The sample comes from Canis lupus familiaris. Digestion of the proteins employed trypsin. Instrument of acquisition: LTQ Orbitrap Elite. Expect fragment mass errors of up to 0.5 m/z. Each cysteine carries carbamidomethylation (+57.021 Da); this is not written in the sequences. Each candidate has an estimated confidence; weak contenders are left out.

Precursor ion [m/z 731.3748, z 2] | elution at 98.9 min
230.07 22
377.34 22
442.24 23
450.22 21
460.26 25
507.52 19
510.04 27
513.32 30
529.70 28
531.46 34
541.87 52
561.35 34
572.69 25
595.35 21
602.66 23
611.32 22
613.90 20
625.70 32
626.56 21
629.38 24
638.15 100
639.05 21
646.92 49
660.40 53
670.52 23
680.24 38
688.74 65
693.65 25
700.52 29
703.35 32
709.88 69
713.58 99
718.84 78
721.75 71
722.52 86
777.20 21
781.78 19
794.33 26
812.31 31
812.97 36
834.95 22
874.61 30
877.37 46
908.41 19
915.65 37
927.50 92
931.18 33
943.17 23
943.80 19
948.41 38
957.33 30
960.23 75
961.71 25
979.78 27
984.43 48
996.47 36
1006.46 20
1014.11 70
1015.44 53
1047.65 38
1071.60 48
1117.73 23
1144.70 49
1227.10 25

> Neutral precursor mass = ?
First m/z − 1.00728, then × 2: 1460.735 Da.

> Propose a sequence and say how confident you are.
VSFGSGPAVEWTPK (99%)

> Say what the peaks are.
a(5)	450.22
b(5)-H2O	460.26
y(4)	531.46
y(12)-H2O(2+)	629.38
y(5)	660.40
b(8)	703.35
parent-H2O(2+)	722.52
y(8)	927.50
y(9)	984.43
y(10)	1071.60

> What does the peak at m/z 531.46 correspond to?
m/z: 531.46 | Ion: y(4) | Description: the last 4 residues (WTPK), charge 1+

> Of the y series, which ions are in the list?
y4, y5, y8, y9 and y10.

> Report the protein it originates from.
ADAM metallopeptidase with thrombospondin type 1 motif 1 (ADAMTS1, A0A8P0SDQ1), residues 617 to 630 (shared; other genes: 1).